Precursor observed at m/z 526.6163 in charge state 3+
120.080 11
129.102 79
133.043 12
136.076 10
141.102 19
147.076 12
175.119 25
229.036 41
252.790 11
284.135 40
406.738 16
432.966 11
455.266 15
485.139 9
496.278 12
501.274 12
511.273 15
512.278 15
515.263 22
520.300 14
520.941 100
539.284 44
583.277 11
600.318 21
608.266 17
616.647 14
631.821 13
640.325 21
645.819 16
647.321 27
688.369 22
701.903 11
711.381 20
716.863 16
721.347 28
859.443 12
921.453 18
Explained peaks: {"imm. C(cam)": 133.043, "y(1)": 175.119, "b(4)": 501.274, "precursor-NH3³⁺": 520.941, "y(8)²⁺": 539.284, "y(4)": 608.266, "b(10)²⁺": 645.819, "y(10)²⁺": 647.321, "y(11)-NH3²⁺": 716.863, "y(5)": 721.347, "y(7)": 921.453}
Candidate: KRTDRSILC[Carbamidomethyl]C[Carbamidomethyl]LR
Confidence in the match: almost certain, 99%
Alternative assignments: n/a
Chemical formula: C63H116N24O19S2; Calculated monoisotopic mass: 1576.8290 Da; Error: -1.2 ppm; Matched intensity: 39%; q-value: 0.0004; Protein match: Prostaglandin E synthase 3 (PTGES3, Q15185); Observed mass: 1576.827 Da

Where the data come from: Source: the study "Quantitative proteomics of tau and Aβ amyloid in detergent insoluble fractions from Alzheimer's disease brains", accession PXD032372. The sample was taken from Homo sapiens. Experimental condition: material: frontal cortex; clinical group: Alzheimer's disease. Proteolytic enzyme: Lys-N. MS2 spectra: HCD, acquired on Orbitrap Eclipse.